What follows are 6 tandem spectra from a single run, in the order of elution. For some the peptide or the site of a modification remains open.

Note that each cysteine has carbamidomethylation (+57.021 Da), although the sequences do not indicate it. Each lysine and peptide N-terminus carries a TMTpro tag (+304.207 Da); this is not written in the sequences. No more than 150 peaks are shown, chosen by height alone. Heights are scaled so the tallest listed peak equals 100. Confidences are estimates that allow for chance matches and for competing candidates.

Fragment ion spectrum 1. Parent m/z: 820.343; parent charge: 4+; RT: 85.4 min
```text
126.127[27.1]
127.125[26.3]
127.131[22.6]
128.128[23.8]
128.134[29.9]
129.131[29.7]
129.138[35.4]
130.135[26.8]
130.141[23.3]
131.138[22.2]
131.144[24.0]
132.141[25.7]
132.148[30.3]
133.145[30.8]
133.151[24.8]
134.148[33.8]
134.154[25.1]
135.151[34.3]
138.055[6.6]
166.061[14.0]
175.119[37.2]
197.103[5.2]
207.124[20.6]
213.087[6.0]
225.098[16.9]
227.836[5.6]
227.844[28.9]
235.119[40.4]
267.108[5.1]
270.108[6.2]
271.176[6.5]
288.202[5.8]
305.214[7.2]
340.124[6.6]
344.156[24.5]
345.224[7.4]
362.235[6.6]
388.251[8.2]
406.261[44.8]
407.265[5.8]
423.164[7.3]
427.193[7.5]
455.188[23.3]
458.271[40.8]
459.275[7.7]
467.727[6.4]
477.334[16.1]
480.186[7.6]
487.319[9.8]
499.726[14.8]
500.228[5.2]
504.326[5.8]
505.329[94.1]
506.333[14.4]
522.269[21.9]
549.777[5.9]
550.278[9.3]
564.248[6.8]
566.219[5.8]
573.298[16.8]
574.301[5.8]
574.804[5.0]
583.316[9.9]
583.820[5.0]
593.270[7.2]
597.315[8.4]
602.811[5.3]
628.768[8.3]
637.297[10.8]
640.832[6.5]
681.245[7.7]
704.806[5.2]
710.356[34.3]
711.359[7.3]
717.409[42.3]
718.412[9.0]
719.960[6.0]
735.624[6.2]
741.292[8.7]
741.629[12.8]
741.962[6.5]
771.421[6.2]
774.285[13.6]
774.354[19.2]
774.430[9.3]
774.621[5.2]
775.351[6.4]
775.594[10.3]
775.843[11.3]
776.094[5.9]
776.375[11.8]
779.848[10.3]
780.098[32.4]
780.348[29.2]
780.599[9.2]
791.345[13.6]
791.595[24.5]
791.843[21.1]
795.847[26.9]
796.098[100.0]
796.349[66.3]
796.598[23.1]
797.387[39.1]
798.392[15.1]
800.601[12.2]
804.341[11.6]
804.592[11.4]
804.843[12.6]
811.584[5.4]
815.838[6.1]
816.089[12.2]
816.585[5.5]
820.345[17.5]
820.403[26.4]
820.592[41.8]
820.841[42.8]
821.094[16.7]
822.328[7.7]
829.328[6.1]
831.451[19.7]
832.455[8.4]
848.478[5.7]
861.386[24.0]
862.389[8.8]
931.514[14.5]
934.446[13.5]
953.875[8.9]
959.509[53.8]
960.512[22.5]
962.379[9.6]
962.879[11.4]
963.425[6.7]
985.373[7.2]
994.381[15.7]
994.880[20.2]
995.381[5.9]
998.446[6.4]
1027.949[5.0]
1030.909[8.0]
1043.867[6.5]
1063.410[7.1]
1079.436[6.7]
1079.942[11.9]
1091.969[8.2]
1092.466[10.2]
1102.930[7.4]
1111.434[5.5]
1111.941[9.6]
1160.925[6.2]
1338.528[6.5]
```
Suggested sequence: TVPN(+0.98)GGQPHS(+79.97)EDDSSEEEHSHDSM(+15.99)IR (prob. 0.90)
Explained intensity: 64% | Measured neutral mass: 3277.343 Da
Annotation: y1 +R 175.119; y2 +I 288.202; y4 +SM(+15.99) 522.269; y5 +D 637.297; y6 +H 774.354; y7 +S 861.386; y8 +H 998.446; y8²⁺ 499.726; y9²⁺ +E 564.248; y10²⁺ +E 628.768; b1 +T 406.261; b2 +V 505.329; b4 +PN(+0.98) 717.409; b5 +G 774.430; b6 +G 831.451; b7 +Q 959.509; b9²⁺ +PH 597.315; y2-NH3 271.176; y4-CH4SO 458.271; y5-CH4SO 573.298; y6-CH4SO 710.356; y7-CH4SO 797.387; y8-CH4SO 934.446; y8-CH4SO²⁺ 467.727; y14-NH3²⁺ 829.328; y17-H3PO4²⁺ 994.381; y19-H3PO4²⁺ 1111.434; y24-H3PO4²⁺ 1338.528; b2-H2O 487.319; b18-H3PO4²⁺ 1091.969; a2 477.334; a7 931.514; precursor-H3PO4⁴⁺ 795.847; precursor-CH4SO⁴⁺ 804.341; precursor-H2O⁴⁺ 815.838; precursor-NH3⁴⁺ 816.089; precursor⁴⁺ 820.345; int PN(+0.98)G 270.108; int SHD 340.124; int PN(+0.98)GGQ 455.188; tag ion 305.214; reporter ion 126.127; reporter ion 127.125; reporter ion 127.131; reporter ion 128.128; reporter ion 128.134; reporter ion 129.131; reporter ion 129.138; reporter ion 130.135; reporter ion 130.141; reporter ion 131.138; reporter ion 131.144; reporter ion 132.141; reporter ion 132.148; reporter ion 133.145; reporter ion 133.151; reporter ion 134.148; reporter ion 134.154; reporter ion 135.151; b1 13C 407.265; y4-CH4SO 13C 459.275; y8²⁺ 13C 500.228; b2 13C 506.333; y5-CH4SO 13C 574.301; y6-CH4SO 13C 711.359; b4 13C 718.412; y6 13C 775.351; y7-CH4SO 13C 798.392; precursor-CH4SO⁴⁺ 13C 804.592; precursor-CH4SO⁴⁺ 13C2 804.843; precursor⁴⁺ 13C 820.592; precursor⁴⁺ 13C2 820.841; precursor⁴⁺ 13C3 821.094; b6 13C 832.455; y7 13C 862.389; b7 13C 960.512; y17-H3PO4²⁺ 13C 994.880; y17-H3PO4²⁺ 13C2 995.381; b18-H3PO4²⁺ 13C 1092.466; y19-H3PO4²⁺ 13C 1111.941

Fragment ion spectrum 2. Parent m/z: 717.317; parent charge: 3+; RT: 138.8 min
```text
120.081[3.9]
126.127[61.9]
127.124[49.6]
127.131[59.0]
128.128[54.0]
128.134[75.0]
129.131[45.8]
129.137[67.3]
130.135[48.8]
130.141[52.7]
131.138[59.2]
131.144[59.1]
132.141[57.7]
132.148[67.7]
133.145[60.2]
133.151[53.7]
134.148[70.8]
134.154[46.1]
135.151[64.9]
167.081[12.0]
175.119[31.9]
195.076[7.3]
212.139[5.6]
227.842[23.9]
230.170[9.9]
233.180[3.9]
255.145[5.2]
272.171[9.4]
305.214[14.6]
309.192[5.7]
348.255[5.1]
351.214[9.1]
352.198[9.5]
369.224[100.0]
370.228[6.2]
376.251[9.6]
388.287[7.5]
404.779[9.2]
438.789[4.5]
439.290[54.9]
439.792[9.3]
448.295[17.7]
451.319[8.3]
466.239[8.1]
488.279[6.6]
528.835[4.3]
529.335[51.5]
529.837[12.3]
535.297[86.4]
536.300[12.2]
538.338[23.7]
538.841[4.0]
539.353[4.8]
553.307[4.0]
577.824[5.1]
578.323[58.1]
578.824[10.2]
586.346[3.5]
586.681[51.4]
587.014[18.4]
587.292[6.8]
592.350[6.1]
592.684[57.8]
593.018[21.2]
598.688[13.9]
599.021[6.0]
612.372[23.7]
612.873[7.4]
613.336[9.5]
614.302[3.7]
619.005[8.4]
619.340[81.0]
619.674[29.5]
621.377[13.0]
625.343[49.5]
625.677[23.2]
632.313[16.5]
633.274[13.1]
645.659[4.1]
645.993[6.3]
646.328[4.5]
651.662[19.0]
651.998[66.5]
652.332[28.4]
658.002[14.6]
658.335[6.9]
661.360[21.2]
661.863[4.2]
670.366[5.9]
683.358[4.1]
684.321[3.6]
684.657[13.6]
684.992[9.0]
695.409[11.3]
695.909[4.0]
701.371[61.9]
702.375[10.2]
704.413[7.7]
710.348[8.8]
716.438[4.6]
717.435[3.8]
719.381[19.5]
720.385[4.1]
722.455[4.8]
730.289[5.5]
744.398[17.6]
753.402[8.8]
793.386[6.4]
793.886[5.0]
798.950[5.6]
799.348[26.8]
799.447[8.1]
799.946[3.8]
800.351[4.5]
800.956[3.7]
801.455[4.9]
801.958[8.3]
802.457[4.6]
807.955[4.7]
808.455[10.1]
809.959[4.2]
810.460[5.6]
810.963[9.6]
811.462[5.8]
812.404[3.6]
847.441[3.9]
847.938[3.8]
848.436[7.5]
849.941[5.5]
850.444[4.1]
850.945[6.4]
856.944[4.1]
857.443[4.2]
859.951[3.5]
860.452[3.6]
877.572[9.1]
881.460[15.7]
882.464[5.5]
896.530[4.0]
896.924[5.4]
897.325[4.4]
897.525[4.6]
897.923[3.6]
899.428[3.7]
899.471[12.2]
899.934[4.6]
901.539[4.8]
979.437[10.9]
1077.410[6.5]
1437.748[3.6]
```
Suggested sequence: AKS(+79.97)PT(+79.97)PS(+79.97)PS(+79.97)PPR (prob. 0.99)
Explained intensity: 56% | Measured neutral mass: 2148.929 Da
Annotation: y1 +R 175.119; y2 +P 272.171; y3 +P 369.224; y5 +PS(+79.97) 633.274; y7 +PS(+79.97) 897.325; b1 +A 376.251; b2²⁺ +K 404.779; b3²⁺ +S(+79.97) 488.279; y2-NH3 255.145; y3-H2O 351.214; y3-NH3 352.198; y5-H3PO4 535.297; y7-H3PO4 799.348; y9-H3PO4 1077.410; b3-H3PO4 877.572; b3-H3PO4²⁺ 439.290; b5-H3PO4²⁺ 578.323; b7-H3PO4²⁺ 710.348; a1 348.255; precursor-H3PO4³⁺ 684.657; tag ion 305.214; reporter ion 126.127; reporter ion 127.124; reporter ion 127.131; reporter ion 128.128; reporter ion 128.134; reporter ion 129.131; reporter ion 129.137; reporter ion 130.135; reporter ion 130.141; reporter ion 131.138; reporter ion 131.144; reporter ion 132.141; reporter ion 132.148; reporter ion 133.145; reporter ion 133.151; reporter ion 134.148; reporter ion 134.154; reporter ion 135.151; y3 13C 370.228; b3-H3PO4²⁺ 13C 439.792; y5-H3PO4 13C 536.300; b5-H3PO4²⁺ 13C 578.824; precursor-H3PO4³⁺ 13C 684.992; y7-H3PO4 13C 800.351

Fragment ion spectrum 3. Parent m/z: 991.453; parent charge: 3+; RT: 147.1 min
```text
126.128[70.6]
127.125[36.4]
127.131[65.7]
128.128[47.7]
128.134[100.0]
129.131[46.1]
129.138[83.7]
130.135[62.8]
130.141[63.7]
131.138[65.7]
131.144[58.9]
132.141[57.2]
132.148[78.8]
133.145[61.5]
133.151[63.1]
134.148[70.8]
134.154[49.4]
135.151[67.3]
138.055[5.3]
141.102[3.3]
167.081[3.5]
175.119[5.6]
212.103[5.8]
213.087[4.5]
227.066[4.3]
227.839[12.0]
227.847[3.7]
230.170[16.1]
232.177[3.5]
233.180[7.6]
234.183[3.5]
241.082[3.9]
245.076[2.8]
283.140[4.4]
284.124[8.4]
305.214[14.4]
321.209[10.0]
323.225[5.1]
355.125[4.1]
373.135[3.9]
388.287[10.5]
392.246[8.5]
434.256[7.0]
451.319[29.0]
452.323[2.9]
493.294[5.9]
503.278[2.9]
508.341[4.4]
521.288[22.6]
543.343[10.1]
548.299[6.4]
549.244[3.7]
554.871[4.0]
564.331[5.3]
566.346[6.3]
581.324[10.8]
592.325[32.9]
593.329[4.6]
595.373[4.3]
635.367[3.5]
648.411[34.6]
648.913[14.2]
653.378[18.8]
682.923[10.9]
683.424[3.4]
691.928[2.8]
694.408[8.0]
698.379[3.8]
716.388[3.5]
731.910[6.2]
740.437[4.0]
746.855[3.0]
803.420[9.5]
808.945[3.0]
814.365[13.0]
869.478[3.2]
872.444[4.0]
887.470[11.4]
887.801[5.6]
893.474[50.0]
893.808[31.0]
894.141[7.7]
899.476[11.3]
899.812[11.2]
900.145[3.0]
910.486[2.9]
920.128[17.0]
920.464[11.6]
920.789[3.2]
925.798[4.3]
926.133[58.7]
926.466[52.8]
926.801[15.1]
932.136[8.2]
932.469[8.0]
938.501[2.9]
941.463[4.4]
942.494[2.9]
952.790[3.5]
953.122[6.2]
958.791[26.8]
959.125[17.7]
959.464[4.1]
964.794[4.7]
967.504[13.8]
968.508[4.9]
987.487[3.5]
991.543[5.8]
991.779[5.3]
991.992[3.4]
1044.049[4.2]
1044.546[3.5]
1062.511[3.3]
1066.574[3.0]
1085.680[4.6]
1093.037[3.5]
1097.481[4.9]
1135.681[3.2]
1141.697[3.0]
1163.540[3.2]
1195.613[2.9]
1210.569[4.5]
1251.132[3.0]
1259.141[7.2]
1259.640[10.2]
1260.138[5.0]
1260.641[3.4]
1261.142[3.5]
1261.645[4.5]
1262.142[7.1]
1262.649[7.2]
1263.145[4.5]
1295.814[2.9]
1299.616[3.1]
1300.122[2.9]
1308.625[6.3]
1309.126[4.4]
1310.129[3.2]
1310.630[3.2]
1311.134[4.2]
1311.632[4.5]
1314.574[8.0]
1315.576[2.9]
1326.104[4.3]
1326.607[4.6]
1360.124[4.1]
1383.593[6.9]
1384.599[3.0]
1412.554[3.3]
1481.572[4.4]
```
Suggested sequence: SEAPNS(+79.97)S(+79.97)EEDS(+79.97)PIKSDK (prob. 0.98)
Explained intensity: 66% | Measured neutral mass: 2971.337 Da
Annotation: y1 +K 451.319; y2 +D 566.346; y3 +S 653.378; y4 +K 1085.680; y4²⁺ 543.343; y6 +PI 1295.814; y6²⁺ 648.411; y7²⁺ +S(+79.97) 731.910; b1 +S 392.246; b2 +E 521.288; b3 +A 592.325; b5 +PN 803.420; y3-H2O 635.367; y7-H3PO4²⁺ 682.923; y8-H3PO4²⁺ 740.437; y10-H3PO4²⁺ 869.478; b2-H2O 503.278; b6-H3PO4 872.444; b10-H3PO4 1412.554; a2 493.294; a3 564.331; precursor-H3PO4³⁺ 958.791; int APN 283.140; tag ion 305.214; reporter ion 126.128; reporter ion 127.125; reporter ion 127.131; reporter ion 128.128; reporter ion 128.134; reporter ion 129.131; reporter ion 129.138; reporter ion 130.135; reporter ion 130.141; reporter ion 131.138; reporter ion 131.144; reporter ion 132.141; reporter ion 132.148; reporter ion 133.145; reporter ion 133.151; reporter ion 134.148; reporter ion 134.154; reporter ion 135.151; y1 13C 452.323; b3 13C 593.329; y6²⁺ 13C 648.913; y7-H3PO4²⁺ 13C 683.424; precursor-H3PO4³⁺ 13C 959.125; precursor-H3PO4³⁺ 13C2 959.464

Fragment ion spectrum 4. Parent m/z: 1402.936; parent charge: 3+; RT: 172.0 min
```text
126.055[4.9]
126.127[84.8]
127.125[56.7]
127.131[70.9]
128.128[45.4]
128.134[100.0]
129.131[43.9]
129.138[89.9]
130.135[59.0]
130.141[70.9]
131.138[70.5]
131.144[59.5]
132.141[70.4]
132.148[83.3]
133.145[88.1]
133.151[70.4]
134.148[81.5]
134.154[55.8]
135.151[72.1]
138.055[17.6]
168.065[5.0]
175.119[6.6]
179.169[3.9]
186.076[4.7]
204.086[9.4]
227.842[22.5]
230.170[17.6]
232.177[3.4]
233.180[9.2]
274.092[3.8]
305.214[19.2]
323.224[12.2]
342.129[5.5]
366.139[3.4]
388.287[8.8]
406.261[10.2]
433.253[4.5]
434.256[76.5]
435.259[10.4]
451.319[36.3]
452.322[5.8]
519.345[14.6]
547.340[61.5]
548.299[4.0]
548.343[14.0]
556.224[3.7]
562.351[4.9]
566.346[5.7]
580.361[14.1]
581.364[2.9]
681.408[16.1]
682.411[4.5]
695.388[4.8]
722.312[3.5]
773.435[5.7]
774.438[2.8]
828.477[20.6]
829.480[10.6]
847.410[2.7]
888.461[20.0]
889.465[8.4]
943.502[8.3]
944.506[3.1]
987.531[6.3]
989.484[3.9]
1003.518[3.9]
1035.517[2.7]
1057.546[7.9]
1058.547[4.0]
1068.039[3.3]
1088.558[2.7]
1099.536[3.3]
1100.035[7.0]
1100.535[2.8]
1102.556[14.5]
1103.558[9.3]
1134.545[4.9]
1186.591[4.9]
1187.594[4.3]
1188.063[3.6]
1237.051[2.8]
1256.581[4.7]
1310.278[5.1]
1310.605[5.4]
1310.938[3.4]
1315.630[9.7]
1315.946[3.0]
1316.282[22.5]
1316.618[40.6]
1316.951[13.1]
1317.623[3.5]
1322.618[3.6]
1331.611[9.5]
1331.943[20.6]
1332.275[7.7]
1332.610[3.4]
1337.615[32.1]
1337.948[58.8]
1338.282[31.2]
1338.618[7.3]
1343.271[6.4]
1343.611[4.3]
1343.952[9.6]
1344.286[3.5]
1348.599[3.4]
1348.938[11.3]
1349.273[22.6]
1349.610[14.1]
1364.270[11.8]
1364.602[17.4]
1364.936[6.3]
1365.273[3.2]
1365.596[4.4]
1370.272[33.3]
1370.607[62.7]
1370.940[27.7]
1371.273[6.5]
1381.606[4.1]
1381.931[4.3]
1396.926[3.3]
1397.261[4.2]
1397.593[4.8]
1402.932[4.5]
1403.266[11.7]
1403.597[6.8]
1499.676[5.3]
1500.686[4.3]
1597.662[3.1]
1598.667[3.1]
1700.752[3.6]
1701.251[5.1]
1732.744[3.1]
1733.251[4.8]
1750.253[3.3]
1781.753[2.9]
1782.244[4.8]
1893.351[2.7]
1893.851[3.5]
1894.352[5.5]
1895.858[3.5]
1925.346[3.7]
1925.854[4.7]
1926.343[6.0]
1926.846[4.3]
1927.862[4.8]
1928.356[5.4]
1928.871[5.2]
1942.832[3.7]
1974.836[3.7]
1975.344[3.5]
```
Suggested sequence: EIPEDVDM(+15.99)EEEKES(+79.97)EDS(+79.97)DEENDFTEK as its M+1 isotope (prob. 0.99)
Explained intensity: 68% | Measured neutral mass: 4205.786 Da (M+1 peak)
Annotation: y1 +K 451.319; y2 +E 580.361; y3 +T 681.408; y4 +F 828.477; y5 +D 943.502; y6 +N 1057.546; y7 +E 1186.591; y8 +E 1315.630; y10 +S(+79.97)D 1597.662; b1 +E 434.256; b2 +I 547.340; b4 +PE 773.435; b5 +D 888.461; b6 +V 987.531; b7 +D 1102.556; b13²⁺ 1099.536; y2-H2O 562.351; y10-H3PO4 1499.676; a1 406.261; a2 519.345; precursor-NH3³⁺ 1396.926; int PED 342.129; int PEDVD 556.224; tag ion 305.214; reporter ion 126.127; reporter ion 127.125; reporter ion 127.131; reporter ion 128.128; reporter ion 128.134; reporter ion 129.131; reporter ion 129.138; reporter ion 130.135; reporter ion 130.141; reporter ion 131.138; reporter ion 131.144; reporter ion 132.141; reporter ion 132.148; reporter ion 133.145; reporter ion 133.151; reporter ion 134.148; reporter ion 134.154; reporter ion 135.151; b1 13C 435.259; y1 13C 452.322; b2 13C 548.343; y2 13C 581.364; y3 13C 682.411; b4 13C 774.438; y4 13C 829.480; b5 13C 889.465; y5 13C 944.506; y6 13C 1058.547; b13²⁺ 13C 1100.035; b13²⁺ 13C2 1100.535; b7 13C 1103.558; y7 13C 1187.594; precursor-NH3³⁺ 13C 1397.261; precursor-NH3³⁺ 13C2 1397.593; y10-H3PO4 13C 1500.686; y10 13C 1598.667

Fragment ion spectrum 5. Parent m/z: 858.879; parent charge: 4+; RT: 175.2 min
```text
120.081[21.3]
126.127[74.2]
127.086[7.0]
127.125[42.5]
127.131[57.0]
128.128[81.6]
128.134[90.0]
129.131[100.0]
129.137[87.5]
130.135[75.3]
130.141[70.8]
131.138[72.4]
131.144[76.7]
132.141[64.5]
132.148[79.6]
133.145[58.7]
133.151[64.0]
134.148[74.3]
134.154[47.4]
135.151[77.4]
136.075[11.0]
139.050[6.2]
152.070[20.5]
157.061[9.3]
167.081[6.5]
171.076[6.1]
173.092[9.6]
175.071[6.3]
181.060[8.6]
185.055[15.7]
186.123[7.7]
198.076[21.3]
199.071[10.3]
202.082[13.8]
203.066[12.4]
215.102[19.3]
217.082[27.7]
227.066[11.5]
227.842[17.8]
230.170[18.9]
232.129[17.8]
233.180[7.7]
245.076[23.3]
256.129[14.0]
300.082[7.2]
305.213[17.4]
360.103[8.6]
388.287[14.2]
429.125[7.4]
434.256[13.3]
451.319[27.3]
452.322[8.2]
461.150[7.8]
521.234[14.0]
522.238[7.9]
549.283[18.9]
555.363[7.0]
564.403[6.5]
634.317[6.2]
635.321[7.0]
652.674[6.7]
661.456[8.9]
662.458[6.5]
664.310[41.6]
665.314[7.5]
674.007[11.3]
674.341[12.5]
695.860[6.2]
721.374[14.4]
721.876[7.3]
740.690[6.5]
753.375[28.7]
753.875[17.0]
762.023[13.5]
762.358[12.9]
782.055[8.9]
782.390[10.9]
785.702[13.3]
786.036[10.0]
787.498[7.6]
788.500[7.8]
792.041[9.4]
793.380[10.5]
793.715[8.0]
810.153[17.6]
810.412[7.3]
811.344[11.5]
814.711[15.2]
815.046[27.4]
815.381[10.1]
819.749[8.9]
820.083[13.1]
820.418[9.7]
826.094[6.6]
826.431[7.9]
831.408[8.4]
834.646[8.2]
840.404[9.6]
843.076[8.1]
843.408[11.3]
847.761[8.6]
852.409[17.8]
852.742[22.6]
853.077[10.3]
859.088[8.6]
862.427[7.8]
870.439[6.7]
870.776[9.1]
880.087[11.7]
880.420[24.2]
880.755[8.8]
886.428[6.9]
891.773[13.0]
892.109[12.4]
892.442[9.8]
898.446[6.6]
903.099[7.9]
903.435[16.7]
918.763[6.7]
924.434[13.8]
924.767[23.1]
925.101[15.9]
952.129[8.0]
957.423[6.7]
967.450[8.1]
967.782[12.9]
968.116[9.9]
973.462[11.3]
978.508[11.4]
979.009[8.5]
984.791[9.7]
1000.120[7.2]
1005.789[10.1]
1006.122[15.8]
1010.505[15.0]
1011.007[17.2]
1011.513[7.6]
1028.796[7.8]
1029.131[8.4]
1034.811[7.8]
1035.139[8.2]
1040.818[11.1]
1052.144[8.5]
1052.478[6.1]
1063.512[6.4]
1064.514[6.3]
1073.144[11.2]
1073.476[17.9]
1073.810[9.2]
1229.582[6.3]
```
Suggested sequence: EDDM(+15.99)FKDFAARS(+79.97)PSAS(+79.97)ITDEDSNV as its M+1 isotope (prob. 0.30); else EDDM(+15.99)FKDFAARS(+79.97)PS(+79.97)ASITDEDSNV as its M+1 isotope (prob. 0.30); else EDDM(+15.99)FKDFAARS(+79.97)PSASITDEDS(+79.97)NV as its M+1 isotope (prob. 0.15); else EDDM(+15.99)FKDFAARS(+79.97)PSASIT(+79.97)DEDSNV as its M+1 isotope (prob. 0.10)
The peaks do not settle the modification site.
Measured neutral mass: 3431.487 Da (M+1 peak)
Annotation, taking the likeliest candidate: y2 +NV 232.129; b1 +E 434.256; b2 +D 549.283; b3 +D 664.310; b4 +M(+15.99) 811.344; b6²⁺ +FK 695.860; b7²⁺ +D 753.375; b9²⁺ +FA 862.427; y2-NH3 215.102; b12-H3PO4²⁺ 1010.505; imm F 120.081; tag ion 305.213; reporter ion 126.127; reporter ion 127.125; reporter ion 127.131; reporter ion 128.128; reporter ion 128.134; reporter ion 129.131; reporter ion 129.137; reporter ion 130.135; reporter ion 130.141; reporter ion 131.138; reporter ion 131.144; reporter ion 132.141; reporter ion 132.148; reporter ion 133.145; reporter ion 133.151; reporter ion 134.148; reporter ion 134.154; reporter ion 135.151; b3 13C 665.314; b7²⁺ 13C 753.875; b12-H3PO4²⁺ 13C 1011.007; b12-H3PO4²⁺ 13C2 1011.513

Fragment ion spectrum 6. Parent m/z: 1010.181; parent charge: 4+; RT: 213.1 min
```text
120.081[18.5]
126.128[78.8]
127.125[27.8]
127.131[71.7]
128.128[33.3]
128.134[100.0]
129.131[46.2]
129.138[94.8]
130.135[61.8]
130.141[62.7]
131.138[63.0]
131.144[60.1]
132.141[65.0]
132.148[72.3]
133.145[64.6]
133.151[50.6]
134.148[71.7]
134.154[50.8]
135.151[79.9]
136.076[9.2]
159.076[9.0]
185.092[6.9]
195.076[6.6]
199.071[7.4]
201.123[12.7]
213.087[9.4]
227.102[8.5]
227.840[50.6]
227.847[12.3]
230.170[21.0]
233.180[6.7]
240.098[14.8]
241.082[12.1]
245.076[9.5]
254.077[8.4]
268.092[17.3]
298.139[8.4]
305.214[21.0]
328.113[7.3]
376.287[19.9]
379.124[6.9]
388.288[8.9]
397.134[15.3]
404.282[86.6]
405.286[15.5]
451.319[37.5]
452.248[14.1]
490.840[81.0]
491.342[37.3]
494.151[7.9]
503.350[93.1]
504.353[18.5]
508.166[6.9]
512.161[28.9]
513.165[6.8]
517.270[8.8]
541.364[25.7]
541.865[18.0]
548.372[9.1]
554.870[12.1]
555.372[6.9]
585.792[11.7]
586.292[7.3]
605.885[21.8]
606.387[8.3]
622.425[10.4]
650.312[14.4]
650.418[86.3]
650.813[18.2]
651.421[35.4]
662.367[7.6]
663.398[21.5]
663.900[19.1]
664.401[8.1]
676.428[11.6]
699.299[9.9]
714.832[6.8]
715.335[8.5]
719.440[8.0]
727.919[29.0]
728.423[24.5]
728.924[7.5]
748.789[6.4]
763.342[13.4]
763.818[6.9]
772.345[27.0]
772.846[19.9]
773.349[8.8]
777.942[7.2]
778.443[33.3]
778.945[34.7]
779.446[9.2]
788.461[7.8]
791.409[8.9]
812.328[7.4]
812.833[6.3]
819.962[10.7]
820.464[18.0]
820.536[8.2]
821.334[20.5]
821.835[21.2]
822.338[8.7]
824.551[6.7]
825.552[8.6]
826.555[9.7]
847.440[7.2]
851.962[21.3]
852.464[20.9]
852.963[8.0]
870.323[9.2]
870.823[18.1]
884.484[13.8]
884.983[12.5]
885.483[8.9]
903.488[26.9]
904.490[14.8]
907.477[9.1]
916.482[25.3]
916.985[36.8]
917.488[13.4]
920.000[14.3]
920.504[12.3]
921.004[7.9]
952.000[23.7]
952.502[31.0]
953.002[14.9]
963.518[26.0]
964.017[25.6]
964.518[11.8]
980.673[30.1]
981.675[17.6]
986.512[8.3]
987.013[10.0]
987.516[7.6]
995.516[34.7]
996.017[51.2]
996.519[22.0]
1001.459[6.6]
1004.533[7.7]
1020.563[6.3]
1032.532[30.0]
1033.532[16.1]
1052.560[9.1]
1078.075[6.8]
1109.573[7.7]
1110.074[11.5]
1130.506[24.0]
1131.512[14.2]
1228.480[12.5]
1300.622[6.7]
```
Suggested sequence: VVFS(+79.97)S(+79.97)DES(+79.97)S(+79.97)EEDLSAEM(+15.99)TEDETPKK (prob. 0.70); else VVFS(+79.97)S(+79.97)DESS(+79.97)EEDLS(+79.97)AEM(+15.99)TEDETPKK (prob. 0.15); else VVFS(+79.97)S(+79.97)DES(+79.97)SEEDLS(+79.97)AEM(+15.99)TEDETPKK (prob. 0.10)
The peaks do not settle the modification site.
Measured neutral mass: 4036.695 Da
Annotation, taking the likeliest candidate: y1 +K 451.319; y3 +PK 980.673; y3²⁺ 490.840; y4²⁺ +T 541.364; y5²⁺ +E 605.885; y6²⁺ +D 663.398; y7²⁺ +E 727.919; y8²⁺ +T 778.443; y9²⁺ +M(+15.99) 851.962; y10²⁺ +E 916.482; y11²⁺ +A 952.000; y12²⁺ +S 995.516; y14²⁺ +DL 1109.573; b1 +V 404.282; b2 +V 503.350; b3 +F 650.418; b7 1228.480; y9-CH4SO²⁺ 819.962; y10-CH4SO²⁺ 884.484; y10-H2O²⁺ 907.477; y11-CH4SO²⁺ 920.000; y12-CH4SO²⁺ 963.518; y12-H2O²⁺ 986.512; b4-H3PO4 719.440; b6-H3PO4 1001.459; b7-H3PO4 1130.506; a1 376.287; a3 622.425; int SA 159.076; int LS 201.123; int DE 245.076; imm F 120.081; tag ion 305.214; reporter ion 126.128; reporter ion 127.125; reporter ion 127.131; reporter ion 128.128; reporter ion 128.134; reporter ion 129.131; reporter ion 129.138; reporter ion 130.135; reporter ion 130.141; reporter ion 131.138; reporter ion 131.144; reporter ion 132.141; reporter ion 132.148; reporter ion 133.145; reporter ion 133.151; reporter ion 134.148; reporter ion 134.154; reporter ion 135.151; b1 13C 405.286; y3²⁺ 13C 491.342; b2 13C 504.353; y4²⁺ 13C 541.865; y5²⁺ 13C 606.387; b3 13C 651.421; y6²⁺ 13C 663.900; y6²⁺ 13C2 664.401; y7²⁺ 13C 728.423; y7²⁺ 13C2 728.924; y8²⁺ 13C 778.945; y8²⁺ 13C2 779.446; y9-CH4SO²⁺ 13C 820.464; y9²⁺ 13C 852.464; y9²⁺ 13C2 852.963; y10-CH4SO²⁺ 13C 884.983; y10-CH4SO²⁺ 13C2 885.483; y10²⁺ 13C 916.985; y10²⁺ 13C2 917.488; y11-CH4SO²⁺ 13C 920.504; y11-CH4SO²⁺ 13C2 921.004; y11²⁺ 13C 952.502; y11²⁺ 13C2 953.002; y12-CH4SO²⁺ 13C 964.017; y12-CH4SO²⁺ 13C2 964.518; y3 13C 981.675; y12-H2O²⁺ 13C 987.013; y12-H2O²⁺ 13C2 987.516; y12²⁺ 13C 996.017; y12²⁺ 13C2 996.519; y14²⁺ 13C 1110.074; b7-H3PO4 13C 1131.512

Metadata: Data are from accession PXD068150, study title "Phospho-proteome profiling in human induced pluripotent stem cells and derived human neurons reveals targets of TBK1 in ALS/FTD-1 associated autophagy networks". The specimen is from Homo sapiens. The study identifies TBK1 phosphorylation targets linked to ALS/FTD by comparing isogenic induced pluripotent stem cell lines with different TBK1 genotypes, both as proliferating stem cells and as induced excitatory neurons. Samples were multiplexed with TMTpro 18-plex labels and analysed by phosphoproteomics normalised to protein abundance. Recorded for this sample: method: TMTpro 18-plex, Orbitrap HCD MS2. Proteolysis was carried out with trypsin. The fragmentation method was HCD.